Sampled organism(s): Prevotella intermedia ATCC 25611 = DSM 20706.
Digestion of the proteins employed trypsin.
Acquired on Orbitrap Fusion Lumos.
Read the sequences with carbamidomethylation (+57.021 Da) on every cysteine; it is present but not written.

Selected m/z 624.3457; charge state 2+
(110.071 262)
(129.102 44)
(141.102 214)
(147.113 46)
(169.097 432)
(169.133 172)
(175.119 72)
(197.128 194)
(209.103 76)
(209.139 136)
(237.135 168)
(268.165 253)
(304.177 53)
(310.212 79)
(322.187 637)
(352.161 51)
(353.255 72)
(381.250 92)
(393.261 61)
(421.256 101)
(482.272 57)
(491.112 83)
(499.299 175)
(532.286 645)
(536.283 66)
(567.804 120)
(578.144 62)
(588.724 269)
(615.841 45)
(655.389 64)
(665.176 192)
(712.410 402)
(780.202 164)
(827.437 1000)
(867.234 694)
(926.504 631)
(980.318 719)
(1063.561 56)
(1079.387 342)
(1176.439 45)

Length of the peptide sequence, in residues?
It has 12 residues.

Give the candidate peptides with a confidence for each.
LAHVDGGVPNIR
Assignment confidence: very strong
Alternatives: none close

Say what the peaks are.
827.44 [y8], 532.29 [y10^2], 322.19 [b3], 926.50 [y9], 712.41 [y7], 110.07 [immonium H], 197.13 [internal-VP], 499.30 [y4], 169.13 [internal-VP-CO], 237.14 [internal-HV], 209.14 [internal-HV-CO], 567.80 [y11^2], 421.26 [b4], 209.10 [internal-AH], 175.12 [y1], 536.28 [b5], 655.39 [y6], 393.26 [a4], 482.27 [y4-NH3], 1063.56 [y10], 304.18 [b3-H2O], 352.16 [internal-HVD]

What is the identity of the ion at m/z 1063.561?
The identity of the m/z 1063.561 peak is y10: the last 10 residues (HVDGGVPNIR), charge 1+.

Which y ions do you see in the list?
y1, y4, y6, y7, y8, y9, y10 and y11.

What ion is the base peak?
The identity of the m/z 827.437 peak is y8: the last 8 residues (DGGVPNIR), charge 1+.

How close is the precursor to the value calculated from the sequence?
The m/z should be 624.3464 in theory, so the error is -1.1 ppm.